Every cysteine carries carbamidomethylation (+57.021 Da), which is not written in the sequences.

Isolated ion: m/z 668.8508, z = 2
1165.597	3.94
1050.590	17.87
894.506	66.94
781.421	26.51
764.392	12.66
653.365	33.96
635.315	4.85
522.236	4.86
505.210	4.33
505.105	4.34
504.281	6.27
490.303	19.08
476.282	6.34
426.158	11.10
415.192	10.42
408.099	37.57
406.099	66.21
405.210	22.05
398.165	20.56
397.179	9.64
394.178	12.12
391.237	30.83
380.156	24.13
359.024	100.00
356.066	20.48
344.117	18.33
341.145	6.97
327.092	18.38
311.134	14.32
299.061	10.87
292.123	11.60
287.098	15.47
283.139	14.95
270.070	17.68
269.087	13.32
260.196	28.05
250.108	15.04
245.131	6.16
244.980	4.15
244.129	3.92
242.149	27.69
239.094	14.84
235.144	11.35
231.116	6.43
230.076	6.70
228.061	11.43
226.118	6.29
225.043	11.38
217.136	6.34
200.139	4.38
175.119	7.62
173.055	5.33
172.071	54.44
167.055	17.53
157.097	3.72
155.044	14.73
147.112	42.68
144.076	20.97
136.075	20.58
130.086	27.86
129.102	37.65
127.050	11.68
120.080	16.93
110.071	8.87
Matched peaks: 147.112 y1, 260.196 y2, 391.237 y3, 490.303 y4, 653.365 y5, 781.421 y6, 894.506 y7, 1050.590 y9, 172.071 b2, 287.098 b3, 344.117 b4, 129.102 y1-H2O, 130.086 y1-NH3, 764.392 y6-NH3, 155.044 b2-NH3, 269.087 b3-H2O, 270.070 b3-NH3, 327.092 b4-NH3, 426.158 b5-NH3, 144.076 a2, 157.097 internal-GV, 173.055 internal-GD, 217.136 internal-ML-CO, 230.076 internal-GDG, 231.116 internal-VM, 242.149 internal-LQ, 245.131 internal-ML, 394.178 internal-YVM, 405.210 internal-LQY, 504.281 internal-VLQY, 522.236 internal-QYVM, 136.075 imm. Y
Possible sequences:
- NGDGVLQYVMLK (confident)
PTMs: none
Formula: C59H97N15O18S
Mass error: +1.0 ppm
Share of listed intensity explained: 56%
Bond coverage: 10 of 11
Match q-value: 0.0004
Order not fixed by the main ion series: N1-G2

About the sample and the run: The protein sample was treated with trypsin for digestion. The experiment used Q Exactive as its mass spectrometer. Fragment peaks have been charge-reduced to 1+ wherever their charge could be determined.